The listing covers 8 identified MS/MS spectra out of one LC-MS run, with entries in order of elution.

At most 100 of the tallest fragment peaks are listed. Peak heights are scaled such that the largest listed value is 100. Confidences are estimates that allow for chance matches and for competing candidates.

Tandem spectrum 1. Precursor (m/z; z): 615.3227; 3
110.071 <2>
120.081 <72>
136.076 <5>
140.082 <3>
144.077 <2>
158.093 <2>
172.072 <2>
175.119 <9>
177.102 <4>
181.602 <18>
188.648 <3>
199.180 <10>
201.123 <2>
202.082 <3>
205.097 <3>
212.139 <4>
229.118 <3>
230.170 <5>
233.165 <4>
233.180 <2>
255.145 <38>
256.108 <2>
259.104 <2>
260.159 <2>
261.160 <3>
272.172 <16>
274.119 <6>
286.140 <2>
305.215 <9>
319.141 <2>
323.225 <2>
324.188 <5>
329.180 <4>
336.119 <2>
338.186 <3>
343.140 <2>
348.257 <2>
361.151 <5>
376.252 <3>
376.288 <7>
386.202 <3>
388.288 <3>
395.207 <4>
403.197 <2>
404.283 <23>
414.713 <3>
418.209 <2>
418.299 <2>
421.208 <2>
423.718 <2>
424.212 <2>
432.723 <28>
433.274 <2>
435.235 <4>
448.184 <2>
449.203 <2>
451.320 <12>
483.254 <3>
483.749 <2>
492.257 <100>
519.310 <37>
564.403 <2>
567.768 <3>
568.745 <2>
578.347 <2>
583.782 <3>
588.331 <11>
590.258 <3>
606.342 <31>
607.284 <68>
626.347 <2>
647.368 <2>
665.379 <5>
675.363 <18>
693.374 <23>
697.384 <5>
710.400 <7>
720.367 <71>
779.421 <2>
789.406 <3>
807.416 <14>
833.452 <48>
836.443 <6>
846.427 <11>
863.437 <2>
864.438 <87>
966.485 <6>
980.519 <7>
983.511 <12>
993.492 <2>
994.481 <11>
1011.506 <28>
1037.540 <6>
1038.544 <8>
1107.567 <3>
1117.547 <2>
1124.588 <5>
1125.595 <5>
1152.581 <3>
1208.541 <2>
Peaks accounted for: 175.119 y1+ +R; 272.172 y2+ +P; 435.235 y3+ +Y; 492.257 y4+ +G; 607.284 y5+ +D; 720.367 y6+ +I; 833.452 y7+ +L; 980.519 y8+ +F; 1037.540 y9+ +G; 404.283 b1+ +(+304.21)-V; 519.310 b2+ +D; 606.342 b3+ +S; 693.374 b4+ +S; 807.416 b5+ +N; 864.438 b6+ +G; 1011.506 b7+ +F; 1124.588 b8+ +L; 158.093 y1-NH3+; 255.145 y2-NH3+; 418.209 y3-NH3+; 590.258 y5-NH3+; 588.331 b3-H2O+; 675.363 b4-H2O+; 789.406 b5-H2O+; 846.427 b6-H2O+; 993.492 b7-H2O+; 994.481 b7-NH3+; 1107.567 b8-NH3+; 376.288 a1+; 578.347 a3+; 665.379 a4+; 779.421 a5+; 836.443 a6+; 983.511 a7+; 144.077 internal NG-CO; 172.072 internal NG; 177.102 internal GF-CO; 201.123 internal ID-CO; 202.082 internal SN; 205.097 internal GF; 229.118 internal ID; 233.165 internal FL-CO; 259.104 internal SNG; 261.160 internal FL; 286.140 internal IDG; 319.141 internal NGF; 336.119 internal DGY; 449.203 internal IDGY; 120.081 immonium F; 136.076 immonium Y; 305.215 cleaved tag; 1038.544 y9+ isotope; 1125.595 b8+ isotope
Best candidate: (+304.21)-VDSSNGFLIDGYPR
Confidence in the match: 99%

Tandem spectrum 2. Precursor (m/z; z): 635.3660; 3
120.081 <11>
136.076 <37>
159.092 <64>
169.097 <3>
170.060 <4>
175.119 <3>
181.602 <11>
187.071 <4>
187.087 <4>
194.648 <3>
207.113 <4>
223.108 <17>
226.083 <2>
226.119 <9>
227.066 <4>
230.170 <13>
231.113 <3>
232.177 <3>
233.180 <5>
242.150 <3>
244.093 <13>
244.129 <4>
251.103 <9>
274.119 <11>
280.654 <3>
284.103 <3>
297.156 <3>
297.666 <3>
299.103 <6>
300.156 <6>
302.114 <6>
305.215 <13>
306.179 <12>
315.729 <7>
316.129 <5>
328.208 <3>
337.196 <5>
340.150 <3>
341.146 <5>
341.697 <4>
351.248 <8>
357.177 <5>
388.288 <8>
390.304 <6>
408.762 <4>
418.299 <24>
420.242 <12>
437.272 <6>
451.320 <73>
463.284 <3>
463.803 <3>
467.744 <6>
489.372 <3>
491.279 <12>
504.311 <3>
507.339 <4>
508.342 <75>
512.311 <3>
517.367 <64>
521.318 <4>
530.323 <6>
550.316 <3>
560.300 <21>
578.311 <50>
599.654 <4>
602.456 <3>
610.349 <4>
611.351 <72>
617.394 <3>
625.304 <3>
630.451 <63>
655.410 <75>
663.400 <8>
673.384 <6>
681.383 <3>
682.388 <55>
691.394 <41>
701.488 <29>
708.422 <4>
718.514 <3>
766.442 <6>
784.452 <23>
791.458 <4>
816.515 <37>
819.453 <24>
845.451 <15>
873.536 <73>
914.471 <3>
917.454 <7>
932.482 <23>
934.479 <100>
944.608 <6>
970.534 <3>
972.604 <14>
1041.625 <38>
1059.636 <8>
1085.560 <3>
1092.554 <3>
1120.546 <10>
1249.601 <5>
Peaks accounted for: 451.320 y1+ +K(+304.21); 611.351 y2+ +C(+57.02); 306.179 y2++; 682.388 y3+ +A; 341.697 y3++; 845.451 y4+ +Y; 932.482 y5+ +S; 418.299 b1+ +(+304.21)-L; 517.367 b2+ +V; 630.451 b3+ +L; 701.488 b4+ +A; 816.515 b5+ +D; 873.536 b6+ +G; 972.604 b7+ +V; 1059.636 b8+ +S; 297.666 y2-NH3++; 914.471 y5-H2O+; 1041.625 b8-H2O+; 390.304 a1+; 489.372 a2+; 602.456 a3+; 944.608 a7+; 187.071 internal AD; 223.108 internal SY-CO; 226.119 internal GVS-H2O; 244.093 internal ADG; 244.129 internal GVS; 251.103 internal SY; 300.156 internal LAD; 357.177 internal LADG; 136.076 immonium Y; 305.215 cleaved tag
Best candidate: (+304.21)-LVLADGVSYAC(+57.02)K(+304.21)
Confidence in the match: 99%
Probable second peptide in the scan: (+304.21)-DASLQDWEFGK(+304.21), charge 3, m/z 635.34; its peaks: 491.279 b2+; 508.342 y2+; 578.311 b3+; 655.410 y3+; 691.394 b4+; 784.452 y4+; 819.453 b5+; 934.479 b6+; 970.534 y5+; 1085.560 y6+; 1249.601 b8+

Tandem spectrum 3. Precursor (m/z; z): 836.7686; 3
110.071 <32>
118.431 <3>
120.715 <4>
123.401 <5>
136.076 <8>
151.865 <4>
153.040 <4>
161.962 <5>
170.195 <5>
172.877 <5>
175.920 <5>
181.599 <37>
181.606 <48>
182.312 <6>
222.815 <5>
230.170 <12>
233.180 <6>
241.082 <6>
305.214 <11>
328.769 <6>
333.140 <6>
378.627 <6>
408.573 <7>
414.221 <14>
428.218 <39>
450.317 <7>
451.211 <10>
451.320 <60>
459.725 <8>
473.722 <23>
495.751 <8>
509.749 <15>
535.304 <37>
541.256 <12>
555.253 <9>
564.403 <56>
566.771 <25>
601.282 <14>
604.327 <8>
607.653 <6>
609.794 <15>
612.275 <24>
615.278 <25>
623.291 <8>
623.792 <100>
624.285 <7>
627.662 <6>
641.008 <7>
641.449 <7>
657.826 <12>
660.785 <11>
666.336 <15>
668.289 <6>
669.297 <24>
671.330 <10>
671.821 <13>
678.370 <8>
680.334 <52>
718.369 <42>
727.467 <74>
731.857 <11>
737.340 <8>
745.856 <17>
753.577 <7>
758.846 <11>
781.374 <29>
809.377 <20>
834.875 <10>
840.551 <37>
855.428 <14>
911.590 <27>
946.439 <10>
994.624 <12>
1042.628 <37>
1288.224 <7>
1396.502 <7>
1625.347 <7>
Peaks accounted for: 451.320 y1+ +K(+304.21); 564.403 y2+ +L; 727.467 y3+ +Y; 840.551 y4+ +L; 911.590 y5+ +A; 535.304 b2+ +(+304.21)-TE; 809.377 b4+ +C(+57.02)N; 946.439 b5+ +H; 473.722 b5++; 555.253 b6++ +Y; 612.275 b7++ +N; 669.297 b8++ +N; 834.875 b11++ +IM(+15.99)A; 994.624 y6-CH4SO+; 660.785 b8-NH3++; 110.071 immonium H; 136.076 immonium Y; 305.214 cleaved tag
Best candidate: (+304.21)-TEC(+57.02)NHYNNIM(+15.99)ALYLK(+304.21)
Confidence in the match: 99%

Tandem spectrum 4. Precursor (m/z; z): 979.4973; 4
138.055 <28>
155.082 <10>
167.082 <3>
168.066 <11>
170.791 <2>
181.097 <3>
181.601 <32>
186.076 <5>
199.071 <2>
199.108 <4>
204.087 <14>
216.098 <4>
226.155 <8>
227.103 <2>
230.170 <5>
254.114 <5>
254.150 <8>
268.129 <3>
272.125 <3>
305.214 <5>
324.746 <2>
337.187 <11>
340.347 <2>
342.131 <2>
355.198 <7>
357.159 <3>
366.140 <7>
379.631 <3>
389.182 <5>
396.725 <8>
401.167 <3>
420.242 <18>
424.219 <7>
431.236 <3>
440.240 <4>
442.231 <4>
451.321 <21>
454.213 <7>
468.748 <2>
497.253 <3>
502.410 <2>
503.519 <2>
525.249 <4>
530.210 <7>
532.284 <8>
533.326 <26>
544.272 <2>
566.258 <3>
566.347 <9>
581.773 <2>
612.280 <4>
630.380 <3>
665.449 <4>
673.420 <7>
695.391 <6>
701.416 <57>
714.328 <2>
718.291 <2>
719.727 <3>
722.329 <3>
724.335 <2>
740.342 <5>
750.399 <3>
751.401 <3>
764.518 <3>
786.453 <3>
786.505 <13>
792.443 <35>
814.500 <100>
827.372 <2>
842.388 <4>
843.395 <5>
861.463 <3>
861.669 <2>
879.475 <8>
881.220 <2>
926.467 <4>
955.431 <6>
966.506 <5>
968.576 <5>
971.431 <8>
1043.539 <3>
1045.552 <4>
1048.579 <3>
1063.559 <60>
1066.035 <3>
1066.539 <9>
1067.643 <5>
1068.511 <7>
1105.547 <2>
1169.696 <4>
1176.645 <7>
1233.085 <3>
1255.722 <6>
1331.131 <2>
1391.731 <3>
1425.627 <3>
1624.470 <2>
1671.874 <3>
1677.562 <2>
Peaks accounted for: 451.321 y1+ +K(+304.21); 566.347 y2+ +D; 695.391 y3+ +E; 792.443 y4+ +P; 396.725 y4++; 879.475 y5+ +S; 440.240 y5++; 966.506 y6+ +S; 1063.559 y7+ +P; 532.284 y7++; 1176.645 y8+ +L; 1391.731 y10+ +SQ; 1066.035 y17++; 420.242 b1+ +(+304.21)-D; 533.326 b2+ +L; 630.380 b3+ +P; 701.416 b4+ +A; 814.500 b5+ +I; 968.576 b7+ +PG; 1067.643 b8+ +V; 1255.722 b10+ +TS; 861.463 y5-H2O+; 431.236 y5-H2O++; 1045.552 y7-H2O+; 751.401 y11-H2O++; 673.420 a4+; 786.505 a5+; 155.082 internal PG; 181.097 internal PT-H2O; 199.108 internal PT; 216.098 internal SQ; 227.103 internal EP; 254.114 internal PSS-H2O; 254.150 internal PGV; 272.125 internal PSS; 342.131 internal DEP; 355.198 internal PGVT; 357.159 internal PMQ; 401.167 internal PTSD; 442.231 internal PGVTS; 454.213 internal PPMQ; 525.249 internal PPMQA; 530.210 internal PTSDE; 612.280 internal PPMQAS; 305.214 cleaved tag
Best candidate: (+304.21)-DLPAIPGVTSPTSDEPPMQASQSQLPSSPEDK(+304.21)
Confidence in the match: 90%

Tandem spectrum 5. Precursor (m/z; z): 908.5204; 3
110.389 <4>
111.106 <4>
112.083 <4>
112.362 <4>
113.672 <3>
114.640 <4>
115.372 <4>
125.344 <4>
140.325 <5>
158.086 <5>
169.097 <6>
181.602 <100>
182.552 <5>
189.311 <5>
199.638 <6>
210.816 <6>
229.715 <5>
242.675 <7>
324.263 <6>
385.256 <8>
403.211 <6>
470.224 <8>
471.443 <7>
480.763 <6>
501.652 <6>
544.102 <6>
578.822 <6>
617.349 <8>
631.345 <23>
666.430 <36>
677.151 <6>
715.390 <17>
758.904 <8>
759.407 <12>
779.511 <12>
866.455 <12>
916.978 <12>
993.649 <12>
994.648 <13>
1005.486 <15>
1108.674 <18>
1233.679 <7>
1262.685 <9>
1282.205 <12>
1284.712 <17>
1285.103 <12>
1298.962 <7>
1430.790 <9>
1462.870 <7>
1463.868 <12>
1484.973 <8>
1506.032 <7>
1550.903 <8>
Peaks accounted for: 385.256 y3+ +PLR; 666.430 y6+ +PAL; 779.511 y7+ +L; 993.649 y9+ +TL; 1108.674 y10+ +D; 1462.870 y14+; 631.345 b10++; 715.390 b12++ +PA; 758.904 b13++ +S; 578.822 b9-H2O++; 470.224 internal PASVD; 759.407 b13++ isotope; 994.648 y9+ isotope; 1463.868 y14+ isotope
Best candidate: (+304.21)-ARPAAQSSTSPASVDTLLPALPLR
Confidence in the match: 90%

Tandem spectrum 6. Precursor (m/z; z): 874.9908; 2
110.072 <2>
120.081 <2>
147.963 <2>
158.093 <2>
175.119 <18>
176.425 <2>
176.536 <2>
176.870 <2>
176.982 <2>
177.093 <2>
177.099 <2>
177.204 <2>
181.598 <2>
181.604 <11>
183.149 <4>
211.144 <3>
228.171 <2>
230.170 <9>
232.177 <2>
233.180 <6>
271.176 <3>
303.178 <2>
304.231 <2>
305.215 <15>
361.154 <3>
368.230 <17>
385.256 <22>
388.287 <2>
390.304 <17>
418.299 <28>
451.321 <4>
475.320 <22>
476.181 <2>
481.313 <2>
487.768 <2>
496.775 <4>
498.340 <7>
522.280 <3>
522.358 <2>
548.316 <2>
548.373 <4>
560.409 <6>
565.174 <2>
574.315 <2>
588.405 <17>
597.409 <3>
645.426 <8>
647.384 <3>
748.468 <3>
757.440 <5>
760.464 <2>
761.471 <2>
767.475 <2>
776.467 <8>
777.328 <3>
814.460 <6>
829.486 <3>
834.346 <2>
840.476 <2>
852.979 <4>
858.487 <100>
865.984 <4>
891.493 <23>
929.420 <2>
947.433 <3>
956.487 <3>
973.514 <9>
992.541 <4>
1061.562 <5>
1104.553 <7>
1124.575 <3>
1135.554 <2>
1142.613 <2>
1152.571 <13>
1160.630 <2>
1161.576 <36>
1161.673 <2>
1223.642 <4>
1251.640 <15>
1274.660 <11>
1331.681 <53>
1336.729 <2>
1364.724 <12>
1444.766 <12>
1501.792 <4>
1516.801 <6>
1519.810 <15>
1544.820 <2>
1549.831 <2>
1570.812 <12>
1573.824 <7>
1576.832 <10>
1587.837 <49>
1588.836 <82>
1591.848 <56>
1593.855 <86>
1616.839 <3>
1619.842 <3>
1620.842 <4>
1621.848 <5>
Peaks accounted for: 175.119 y1+ +R; 385.256 y3+ +PL; 498.340 y4+ +I; 597.409 y5+ +V; 757.440 y6+ +C(+57.02); 858.487 y7+ +T; 973.514 y8+ +D; 1104.553 y9+ +M; 1161.576 y10+ +G; 1274.660 y11+ +I; 1331.681 y12+ +G; 418.299 b1+ +(+304.21)-L; 475.320 b2+ +G; 588.405 b3+ +I; 645.426 b4+ +G; 776.467 b5+ +M; 891.493 b6+ +D; 992.541 b7+ +T; 1152.571 b8+ +C(+57.02); 1251.640 b9+ +V; 1364.724 b10+ +I; 158.093 y1-NH3+; 271.176 y2-NH3+; 368.230 y3-NH3+; 481.313 y4-NH3+; 840.476 y7-H2O+; 956.487 y8-NH3+; 390.304 a1+; 560.409 a3+; 748.468 a5+; 1124.575 a8+; 1223.642 a9+; 1336.729 a10+; 865.984 p-H2O++; 183.149 internal IP-CO; 211.144 internal IP; 361.154 internal TC(+57.02)V; 476.181 internal DTC(+57.02)V; 305.215 cleaved tag
Best candidate: (+304.21)-LGIGMDTC(+57.02)VIPLR
Confidence in the match: 99%

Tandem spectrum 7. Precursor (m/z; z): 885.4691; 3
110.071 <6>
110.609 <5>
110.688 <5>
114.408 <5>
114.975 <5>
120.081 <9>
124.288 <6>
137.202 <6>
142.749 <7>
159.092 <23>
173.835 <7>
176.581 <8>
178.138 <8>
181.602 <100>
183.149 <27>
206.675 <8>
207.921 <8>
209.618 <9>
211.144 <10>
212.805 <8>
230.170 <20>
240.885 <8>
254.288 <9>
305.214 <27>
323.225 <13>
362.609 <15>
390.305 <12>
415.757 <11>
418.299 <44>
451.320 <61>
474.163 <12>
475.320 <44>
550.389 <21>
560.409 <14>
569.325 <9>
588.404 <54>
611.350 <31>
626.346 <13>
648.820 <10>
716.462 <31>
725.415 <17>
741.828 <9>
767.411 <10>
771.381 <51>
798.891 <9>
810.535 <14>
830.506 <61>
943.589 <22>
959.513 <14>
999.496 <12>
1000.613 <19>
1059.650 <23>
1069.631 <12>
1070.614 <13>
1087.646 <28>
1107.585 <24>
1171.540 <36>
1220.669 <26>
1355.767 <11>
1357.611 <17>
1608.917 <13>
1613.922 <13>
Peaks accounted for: 451.320 y1+ +K(+304.21); 611.350 y2+ +C(+57.02); 771.381 y3+ +C(+57.02); 999.496 y5+ +DI; 1171.540 y7+ +GD; 1357.611 y8+ +W; 418.299 b1+ +(+304.21)-I; 475.320 b2+ +G; 588.404 b3+ +I; 716.462 b4+ +Q; 830.506 b5+ +N; 943.589 b6+ +L; 1000.613 b7+ +G; 1087.646 b8+ +S; 1069.631 b8-H2O+; 1070.614 b8-NH3+; 390.305 a1+; 560.409 a3+; 1059.650 a8+; 183.149 internal PL-CO; 211.144 internal PL; 474.163 internal WGDD; 159.092 immonium W; 305.214 cleaved tag
Best candidate: (+304.21)-IGIQNLGSPLWGDDIC(+57.02)C(+57.02)K(+304.21)
Confidence in the match: 99%

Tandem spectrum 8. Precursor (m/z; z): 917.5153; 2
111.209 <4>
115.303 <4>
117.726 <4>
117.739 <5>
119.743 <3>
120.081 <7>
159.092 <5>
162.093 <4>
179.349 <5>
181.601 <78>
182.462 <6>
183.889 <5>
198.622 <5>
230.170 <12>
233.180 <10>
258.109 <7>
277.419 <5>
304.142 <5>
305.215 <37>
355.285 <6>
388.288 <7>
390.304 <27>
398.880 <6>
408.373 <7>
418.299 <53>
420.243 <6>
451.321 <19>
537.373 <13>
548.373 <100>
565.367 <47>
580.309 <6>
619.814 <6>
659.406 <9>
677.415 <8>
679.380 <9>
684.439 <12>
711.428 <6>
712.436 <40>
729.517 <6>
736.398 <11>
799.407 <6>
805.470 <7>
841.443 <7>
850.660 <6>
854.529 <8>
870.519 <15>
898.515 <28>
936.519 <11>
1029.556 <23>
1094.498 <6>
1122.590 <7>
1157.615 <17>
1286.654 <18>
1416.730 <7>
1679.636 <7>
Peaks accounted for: 451.321 y1+ +K(+304.21); 548.373 y2+ +P; 677.415 y3+ +E; 805.470 y4+ +Q; 936.519 y5+ +M; 1122.590 y6+ +W; 1416.730 y8+ +FF; 418.299 b1+ +(+304.21)-L; 565.367 b2+ +F; 712.436 b3+ +F; 898.515 b4+ +W; 1029.556 b5+ +M; 1157.615 b6+ +Q; 1286.654 b7+ +E; 659.406 y3-H2O+; 390.304 a1+; 537.373 a2+; 684.439 a3+; 870.519 a4+; 258.109 internal QE; 120.081 immonium F; 159.092 immonium W; 305.215 cleaved tag
Best candidate: (+304.21)-LFFWMQEPK(+304.21)
Confidence in the match: 99%

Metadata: Material from Mus musculus was analysed. Experimental condition: multiplex: pooled TMTpro-16plex channels of mixed experimental conditions. Cleaved with trypsin. Fragmentation was carried out by HCD, with Orbitrap Eclipse as the instrument.